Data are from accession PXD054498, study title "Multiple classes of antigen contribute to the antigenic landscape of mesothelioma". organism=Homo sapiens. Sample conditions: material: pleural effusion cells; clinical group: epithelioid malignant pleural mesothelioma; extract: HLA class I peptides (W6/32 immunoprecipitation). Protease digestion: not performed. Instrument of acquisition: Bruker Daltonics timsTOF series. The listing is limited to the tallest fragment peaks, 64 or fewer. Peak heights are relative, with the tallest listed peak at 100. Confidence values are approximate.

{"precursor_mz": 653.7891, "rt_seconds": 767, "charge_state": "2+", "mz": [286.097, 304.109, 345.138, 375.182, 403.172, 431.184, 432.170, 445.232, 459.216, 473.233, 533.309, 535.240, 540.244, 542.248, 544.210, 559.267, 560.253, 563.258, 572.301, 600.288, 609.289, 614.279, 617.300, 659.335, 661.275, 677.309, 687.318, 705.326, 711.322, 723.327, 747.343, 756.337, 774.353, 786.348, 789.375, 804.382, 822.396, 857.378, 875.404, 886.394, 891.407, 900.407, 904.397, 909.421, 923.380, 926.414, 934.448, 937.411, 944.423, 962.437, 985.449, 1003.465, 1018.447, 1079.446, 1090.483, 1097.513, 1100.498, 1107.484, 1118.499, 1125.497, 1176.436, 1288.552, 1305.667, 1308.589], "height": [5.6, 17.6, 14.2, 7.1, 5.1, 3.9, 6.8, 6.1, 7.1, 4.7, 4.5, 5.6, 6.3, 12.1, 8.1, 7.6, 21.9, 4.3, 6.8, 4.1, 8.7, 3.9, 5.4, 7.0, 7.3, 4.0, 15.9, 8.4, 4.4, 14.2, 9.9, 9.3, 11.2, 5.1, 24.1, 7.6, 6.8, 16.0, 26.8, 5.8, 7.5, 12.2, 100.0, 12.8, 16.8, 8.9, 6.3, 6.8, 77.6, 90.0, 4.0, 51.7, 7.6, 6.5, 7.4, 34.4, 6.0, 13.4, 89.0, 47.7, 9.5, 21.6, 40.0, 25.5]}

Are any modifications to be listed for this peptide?
No modifications to list.

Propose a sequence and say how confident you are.
STDVDKTGASYY - firm

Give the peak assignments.
345.138 (y2), 432.170 (y3), 661.275 (y6), 789.375 (y7), 904.397 (y8), 1003.465 (y9), 1118.499 (y10), 304.109 (b3), 403.172 (b4), 747.343 (b7), 804.382 (b8), 875.404 (b9), 962.437 (b10), 1125.497 (b11), 563.258 (b11^2), 886.394 (y8-H2O), 985.449 (y9-H2O), 1100.498 (y10-H2O), 286.097 (b3-H2O), 786.348 (b8-H2O), 857.378 (b9-H2O), 944.423 (b10-H2O), 1107.484 (b11-H2O), 375.182 (a4), 934.448 (a10), 1097.513 (a11)